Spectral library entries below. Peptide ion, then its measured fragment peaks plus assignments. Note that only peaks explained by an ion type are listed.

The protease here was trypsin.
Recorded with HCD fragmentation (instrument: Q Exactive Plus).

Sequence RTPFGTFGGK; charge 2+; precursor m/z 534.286
101.107 49 Imm-K
112.087 68 Imm-R-NH3
120.081 530 Imm-F
129.102 999 y_1-H2O
130.086 408 y_1-NH3
147.113 534 y_1
186.123 199 y_2-H2O
187.107 78 y_2-NH3
204.134 460 y_2
258.153 79 b_2
261.155 524 y_3
408.223 215 y_4
474.278 51 a_4
502.275 83 b_4
559.297 107 b_5
566.295 88 y_6
642.336 133 b_6-H2O
643.324 60 b_6-NH3
660.346 259 b_6
713.361 37 y_7
779.419 278 a_7
807.413 161 b_7
810.410 147 y_8
836.441 115 a_8
847.412 39 b_8-NH3
864.437 249 b_8
893.455 148 y_9-H2O
921.456 258 b_9
Assignment confidence: 99%